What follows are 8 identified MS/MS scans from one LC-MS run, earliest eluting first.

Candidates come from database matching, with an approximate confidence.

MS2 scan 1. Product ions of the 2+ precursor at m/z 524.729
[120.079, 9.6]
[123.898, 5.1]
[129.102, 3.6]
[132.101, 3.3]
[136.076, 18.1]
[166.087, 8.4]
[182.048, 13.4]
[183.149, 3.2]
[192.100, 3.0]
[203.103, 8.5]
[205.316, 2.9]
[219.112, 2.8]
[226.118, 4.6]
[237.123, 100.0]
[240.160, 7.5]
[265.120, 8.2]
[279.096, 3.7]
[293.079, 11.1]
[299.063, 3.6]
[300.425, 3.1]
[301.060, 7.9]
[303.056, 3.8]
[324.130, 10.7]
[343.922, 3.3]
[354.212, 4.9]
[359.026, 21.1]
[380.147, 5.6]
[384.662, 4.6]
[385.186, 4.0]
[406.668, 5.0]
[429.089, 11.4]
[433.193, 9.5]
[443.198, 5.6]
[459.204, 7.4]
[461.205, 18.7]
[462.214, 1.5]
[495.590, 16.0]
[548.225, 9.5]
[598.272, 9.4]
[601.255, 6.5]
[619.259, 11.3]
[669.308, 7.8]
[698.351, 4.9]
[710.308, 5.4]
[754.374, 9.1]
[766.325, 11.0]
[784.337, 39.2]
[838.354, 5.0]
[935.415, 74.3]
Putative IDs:
1) TYDAHHSAF [0.99]
Fragment ions: 120.079 [F immonium], 136.076 [Y immonium], 166.087 [y1], 219.112 [y2-H2O], 237.123 [y2], 265.120 [b2], 279.096 [internal YD], 324.130 [internal DAH], 380.147 [b3], 406.668 [b7(2+)], 433.193 [internal AHHS], 443.198 [y4-H2O], 598.272 [y5], 669.308 [y6], 766.325 [y7-H2O], 784.337 [y7]

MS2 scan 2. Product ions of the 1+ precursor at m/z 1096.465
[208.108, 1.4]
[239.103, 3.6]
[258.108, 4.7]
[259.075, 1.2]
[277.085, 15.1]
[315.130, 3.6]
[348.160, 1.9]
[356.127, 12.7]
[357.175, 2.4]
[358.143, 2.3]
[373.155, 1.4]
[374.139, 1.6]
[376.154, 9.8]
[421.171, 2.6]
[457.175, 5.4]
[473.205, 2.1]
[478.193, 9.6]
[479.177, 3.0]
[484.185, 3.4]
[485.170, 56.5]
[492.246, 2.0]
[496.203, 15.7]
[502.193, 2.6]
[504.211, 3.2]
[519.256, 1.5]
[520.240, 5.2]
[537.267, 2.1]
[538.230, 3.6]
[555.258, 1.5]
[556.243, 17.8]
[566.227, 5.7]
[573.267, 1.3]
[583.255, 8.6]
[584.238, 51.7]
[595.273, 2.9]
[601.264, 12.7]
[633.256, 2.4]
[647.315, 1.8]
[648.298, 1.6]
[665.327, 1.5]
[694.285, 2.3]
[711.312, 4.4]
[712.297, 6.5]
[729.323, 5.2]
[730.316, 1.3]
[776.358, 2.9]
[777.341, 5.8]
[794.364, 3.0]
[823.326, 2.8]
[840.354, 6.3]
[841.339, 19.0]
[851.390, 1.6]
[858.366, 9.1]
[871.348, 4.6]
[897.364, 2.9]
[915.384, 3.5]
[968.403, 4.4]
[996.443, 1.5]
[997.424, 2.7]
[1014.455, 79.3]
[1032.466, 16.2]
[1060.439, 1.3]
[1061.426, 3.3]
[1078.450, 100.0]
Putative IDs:
1) QPM[+15.9949]EVQEGY [0.99]
Fragment ions: 239.103 [y2], 258.108 [internal QE], 259.075 [internal M[+15.9949]E-H2O], 277.085 [internal M[+15.9949]E], 315.130 [internal QEG], 356.127 [internal PM[+15.9949]E-H2O], 357.175 [internal EVQ], 358.143 [internal M[+15.9949]EV-H2O], 373.155 [b3], 374.139 [internal PM[+15.9949]E], 376.154 [internal M[+15.9949]EV], 473.205 [internal PM[+15.9949]EV], 478.193 [y4-H2O], 479.177 [y4-NH3], 484.185 [b4-H2O], 485.170 [b4-NH3], 496.203 [y4], 502.193 [b4], 504.211 [internal M[+15.9949]EVQ], 537.267 [b5-CH4SO], 573.267 [a5], 583.255 [b5-H2O], 584.238 [b5-NH3], 595.273 [y5], 601.264 [b5], 665.327 [b6-CH4SO], 711.312 [b6-H2O], 712.297 [b6-NH3], 729.323 [b6], 794.364 [b7-CH4SO], 840.354 [b7-H2O], 841.339 [b7-NH3], 851.390 [b8-CH4SO], 858.366 [b7], 871.348 [y7], 915.384 [b8], 968.403 [y8], 1032.466 [parent-CH4SO], 1078.450 [parent-H2O]

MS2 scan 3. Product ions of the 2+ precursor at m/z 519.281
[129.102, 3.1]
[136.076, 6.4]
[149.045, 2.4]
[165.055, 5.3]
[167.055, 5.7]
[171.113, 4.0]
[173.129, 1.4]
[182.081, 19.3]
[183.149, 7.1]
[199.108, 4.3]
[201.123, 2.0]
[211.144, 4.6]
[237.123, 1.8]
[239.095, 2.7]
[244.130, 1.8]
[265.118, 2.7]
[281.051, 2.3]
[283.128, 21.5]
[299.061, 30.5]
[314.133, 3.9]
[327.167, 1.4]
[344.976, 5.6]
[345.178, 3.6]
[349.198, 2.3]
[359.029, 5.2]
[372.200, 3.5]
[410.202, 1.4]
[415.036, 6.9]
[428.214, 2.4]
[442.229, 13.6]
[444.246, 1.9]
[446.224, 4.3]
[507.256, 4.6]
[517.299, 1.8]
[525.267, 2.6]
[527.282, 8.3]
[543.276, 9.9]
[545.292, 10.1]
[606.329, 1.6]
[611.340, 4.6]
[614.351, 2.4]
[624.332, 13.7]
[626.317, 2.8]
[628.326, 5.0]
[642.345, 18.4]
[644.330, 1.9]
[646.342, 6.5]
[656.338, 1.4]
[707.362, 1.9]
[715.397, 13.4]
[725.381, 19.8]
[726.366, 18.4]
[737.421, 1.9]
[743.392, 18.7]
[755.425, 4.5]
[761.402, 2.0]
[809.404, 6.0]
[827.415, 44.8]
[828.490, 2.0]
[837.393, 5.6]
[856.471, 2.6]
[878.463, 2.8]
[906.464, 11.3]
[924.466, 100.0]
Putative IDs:
1) IPTDKTVTY [0.99]
Fragment ions: 136.076 [Y immonium], 171.113 [internal PT-CO], 173.129 [internal TV-CO], 182.081 [y1], 183.149 [a2], 199.108 [internal PT], 201.123 [internal TV], 211.144 [b2], 244.130 [internal DK], 265.118 [y2-H2O], 283.128 [y2], 314.133 [internal PTD], 327.167 [internal TDK-H2O], 345.178 [internal TDK], 442.229 [internal PTDK], 444.246 [internal DKTV], 446.224 [internal TDKT], 543.276 [internal PTDKT], 611.340 [y5], 642.345 [internal PTDKTV], 726.366 [y6], 737.421 [b7-H2O], 755.425 [b7], 809.404 [y7-H2O], 827.415 [y7], 856.471 [b8], 906.464 [y8-H2O], 924.466 [y8]

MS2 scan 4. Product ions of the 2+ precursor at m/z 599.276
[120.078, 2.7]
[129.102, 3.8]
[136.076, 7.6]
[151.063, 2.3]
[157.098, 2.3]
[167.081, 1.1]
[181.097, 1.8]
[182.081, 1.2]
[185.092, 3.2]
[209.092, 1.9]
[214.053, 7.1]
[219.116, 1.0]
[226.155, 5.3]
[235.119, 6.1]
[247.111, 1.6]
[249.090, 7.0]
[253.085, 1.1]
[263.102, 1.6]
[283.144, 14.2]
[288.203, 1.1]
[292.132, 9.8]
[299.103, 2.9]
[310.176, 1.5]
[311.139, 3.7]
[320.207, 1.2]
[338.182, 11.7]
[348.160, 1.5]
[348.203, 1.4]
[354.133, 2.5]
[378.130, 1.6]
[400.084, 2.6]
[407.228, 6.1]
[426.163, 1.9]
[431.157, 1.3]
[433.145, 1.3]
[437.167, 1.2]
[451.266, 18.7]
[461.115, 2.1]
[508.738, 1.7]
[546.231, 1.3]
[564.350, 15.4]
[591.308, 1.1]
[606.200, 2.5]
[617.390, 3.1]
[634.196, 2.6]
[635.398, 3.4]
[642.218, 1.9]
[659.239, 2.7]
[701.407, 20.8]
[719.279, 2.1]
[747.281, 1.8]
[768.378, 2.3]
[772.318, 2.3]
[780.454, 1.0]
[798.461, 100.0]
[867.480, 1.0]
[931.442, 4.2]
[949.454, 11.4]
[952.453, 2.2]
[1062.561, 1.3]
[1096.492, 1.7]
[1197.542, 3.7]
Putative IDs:
1) DFAHEM[+15.9949]IRY [0.90]
Fragment ions: 136.076 [Y immonium], 182.081 [y1], 263.102 [b2], 338.182 [y2], 451.266 [y3], 508.738 [b8(2+)], 719.279 [a6], 747.281 [b6], 1197.542 [parent]

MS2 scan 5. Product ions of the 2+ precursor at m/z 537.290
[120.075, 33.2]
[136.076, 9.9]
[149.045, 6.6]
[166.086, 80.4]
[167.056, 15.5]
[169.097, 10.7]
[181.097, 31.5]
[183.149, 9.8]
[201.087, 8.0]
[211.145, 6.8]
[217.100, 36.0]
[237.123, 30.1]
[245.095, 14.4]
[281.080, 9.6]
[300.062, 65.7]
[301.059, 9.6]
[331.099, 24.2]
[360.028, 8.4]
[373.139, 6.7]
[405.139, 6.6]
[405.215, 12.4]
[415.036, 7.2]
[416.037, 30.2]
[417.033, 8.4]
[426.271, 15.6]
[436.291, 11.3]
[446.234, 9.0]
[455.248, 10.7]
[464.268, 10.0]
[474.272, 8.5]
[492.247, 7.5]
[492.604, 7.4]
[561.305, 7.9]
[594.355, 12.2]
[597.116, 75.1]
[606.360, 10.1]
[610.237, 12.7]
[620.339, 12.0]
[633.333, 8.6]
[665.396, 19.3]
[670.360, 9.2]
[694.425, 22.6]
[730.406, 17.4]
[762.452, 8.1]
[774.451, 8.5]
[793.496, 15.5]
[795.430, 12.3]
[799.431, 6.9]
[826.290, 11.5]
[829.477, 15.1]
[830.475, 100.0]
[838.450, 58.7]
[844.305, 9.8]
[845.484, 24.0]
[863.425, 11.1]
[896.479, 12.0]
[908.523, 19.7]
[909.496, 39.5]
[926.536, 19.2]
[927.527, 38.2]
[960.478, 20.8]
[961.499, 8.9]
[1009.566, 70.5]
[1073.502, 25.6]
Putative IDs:
1) LPVRVEVDM[+15.9949] [0.90]
Fragment ions: 183.149 [a2], 211.145 [b2], 281.080 [y2], 694.425 [b6], 793.496 [b7], 799.431 [y7-CH4SO], 863.425 [y7], 896.479 [y8-CH4SO], 908.523 [b8], 960.478 [y8]
Probable co-eluting peptide: M[+15.9949]PPLKSPAAF (2+, m/z 537.79): 166.086 [y1], 237.123 [y2], 245.095 [b2], 405.215 [y4], 492.247 [y5], 620.339 [y6], 670.360 [b6], 830.475 [y8], 838.450 [b8], 927.527 [y9]

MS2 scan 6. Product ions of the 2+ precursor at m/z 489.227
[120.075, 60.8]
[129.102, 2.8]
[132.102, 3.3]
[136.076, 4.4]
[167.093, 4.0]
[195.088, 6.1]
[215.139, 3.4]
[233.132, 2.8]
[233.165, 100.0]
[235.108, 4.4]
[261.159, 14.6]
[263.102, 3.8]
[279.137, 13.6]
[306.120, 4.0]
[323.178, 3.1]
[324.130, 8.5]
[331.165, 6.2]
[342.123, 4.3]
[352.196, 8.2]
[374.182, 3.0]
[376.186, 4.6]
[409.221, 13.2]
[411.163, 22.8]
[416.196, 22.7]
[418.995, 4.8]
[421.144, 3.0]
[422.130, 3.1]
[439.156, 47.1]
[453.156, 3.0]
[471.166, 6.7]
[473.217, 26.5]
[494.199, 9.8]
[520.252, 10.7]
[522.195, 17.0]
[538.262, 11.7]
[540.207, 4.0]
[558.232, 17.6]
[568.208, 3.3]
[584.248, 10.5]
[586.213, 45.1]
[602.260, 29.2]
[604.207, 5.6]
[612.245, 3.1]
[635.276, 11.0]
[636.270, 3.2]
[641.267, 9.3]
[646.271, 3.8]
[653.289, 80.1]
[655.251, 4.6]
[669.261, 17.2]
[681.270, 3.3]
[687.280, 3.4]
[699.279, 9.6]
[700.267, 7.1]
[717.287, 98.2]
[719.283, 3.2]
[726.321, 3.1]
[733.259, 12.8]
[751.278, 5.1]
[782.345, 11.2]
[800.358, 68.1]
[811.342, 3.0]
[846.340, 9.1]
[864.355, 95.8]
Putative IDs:
1) IFDEGHM[+15.9949]L [0.99]
Fragment ions: 132.102 [y1], 167.093 [internal GH-CO], 195.088 [internal GH], 215.139 [y2-CH4SO], 233.165 [a2], 235.108 [internal FD-CO], 261.159 [b2], 263.102 [internal FD], 279.137 [y2], 306.120 [internal EGH-H2O], 324.130 [internal EGH], 342.123 [internal GHM[+15.9949]], 352.196 [y3-CH4SO], 376.186 [b3], 409.221 [y4-CH4SO], 416.196 [y3], 439.156 [internal DEGH], 471.166 [internal EGHM[+15.9949]], 473.217 [y4], 538.262 [y5-CH4SO], 584.248 [y5-H2O], 602.260 [y5], 653.289 [y6-CH4SO], 699.279 [y6-H2O], 717.287 [y6], 782.345 [b7-CH4SO], 800.358 [y7-CH4SO], 846.340 [b7], 864.355 [y7]

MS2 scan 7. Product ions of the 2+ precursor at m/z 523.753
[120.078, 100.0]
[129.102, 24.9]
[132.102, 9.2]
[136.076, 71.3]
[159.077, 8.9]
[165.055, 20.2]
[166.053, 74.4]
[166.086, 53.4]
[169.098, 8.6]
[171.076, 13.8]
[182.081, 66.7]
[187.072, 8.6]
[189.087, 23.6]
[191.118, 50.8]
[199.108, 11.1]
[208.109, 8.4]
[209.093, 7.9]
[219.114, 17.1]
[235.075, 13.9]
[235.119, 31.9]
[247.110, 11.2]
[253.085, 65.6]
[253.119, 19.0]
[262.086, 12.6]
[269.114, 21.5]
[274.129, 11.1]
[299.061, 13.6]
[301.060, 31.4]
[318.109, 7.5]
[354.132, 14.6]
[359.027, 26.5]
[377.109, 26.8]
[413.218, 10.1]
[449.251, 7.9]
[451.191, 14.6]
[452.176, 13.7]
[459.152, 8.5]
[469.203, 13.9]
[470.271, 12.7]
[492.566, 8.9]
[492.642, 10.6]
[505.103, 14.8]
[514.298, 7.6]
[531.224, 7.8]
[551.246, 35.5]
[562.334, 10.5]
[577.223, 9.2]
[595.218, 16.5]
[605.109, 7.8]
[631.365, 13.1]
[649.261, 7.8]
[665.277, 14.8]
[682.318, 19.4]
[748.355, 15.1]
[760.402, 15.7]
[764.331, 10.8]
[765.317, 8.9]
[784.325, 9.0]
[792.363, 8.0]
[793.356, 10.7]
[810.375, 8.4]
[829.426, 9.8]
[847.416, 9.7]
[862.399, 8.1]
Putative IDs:
1) QPENVNQAF [0.99]
Fragment ions: 120.078 [F immonium], 166.086 [y1], 208.109 [b2-H2O], 209.093 [b2-NH3], 219.114 [y2-H2O], 451.191 [b4-H2O], 452.176 [b4-NH3], 469.203 [b4], 551.246 [b5-NH3], 665.277 [b6-NH3], 682.318 [b6], 792.363 [b7-H2O], 793.356 [b7-NH3], 810.375 [b7]

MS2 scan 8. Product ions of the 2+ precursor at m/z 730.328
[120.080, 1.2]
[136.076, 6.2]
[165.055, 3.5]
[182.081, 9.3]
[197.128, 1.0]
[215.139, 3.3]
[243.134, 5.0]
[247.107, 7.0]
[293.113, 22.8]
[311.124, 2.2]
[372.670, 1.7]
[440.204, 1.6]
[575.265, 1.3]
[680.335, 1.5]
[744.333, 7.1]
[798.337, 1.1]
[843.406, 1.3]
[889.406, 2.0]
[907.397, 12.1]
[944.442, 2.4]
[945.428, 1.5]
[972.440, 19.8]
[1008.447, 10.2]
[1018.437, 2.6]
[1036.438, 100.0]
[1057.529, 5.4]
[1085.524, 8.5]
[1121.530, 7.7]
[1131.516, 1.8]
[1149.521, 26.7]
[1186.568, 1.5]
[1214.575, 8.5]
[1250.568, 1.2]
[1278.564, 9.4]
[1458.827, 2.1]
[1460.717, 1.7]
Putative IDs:
1) M[+15.9949]PLRDDYEIEY [0.99]
Fragment ions: 136.076 [Y immonium], 182.081 [y1], 215.139 [internal EI-CO], 243.134 [internal EI], 293.113 [y2-H2O], 311.124 [y2], 372.670 [b6(2+)], 575.265 [b9(2+)], 680.335 [b6-CH4SO], 744.333 [b6], 907.397 [b7], 972.440 [b8-CH4SO], 1008.447 [a8], 1018.437 [b8-H2O], 1036.438 [b8], 1085.524 [b9-CH4SO], 1121.530 [a9], 1131.516 [b9-H2O], 1149.521 [b9], 1250.568 [a10], 1278.564 [b10]

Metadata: The biological source of the sample is Homo sapiens. Sample details: strain: C1R.B*35:01; material: B-lymphoblastoid cells; genotype: transfected with HLA-B*35:01; treatment: uninfected; extract: HLA class I peptides immunopurified with W6/32 antibody; fraction: pool 1. No enzymatic digestion preceded the measurement of these peptides. The peptides were measured on Q Exactive.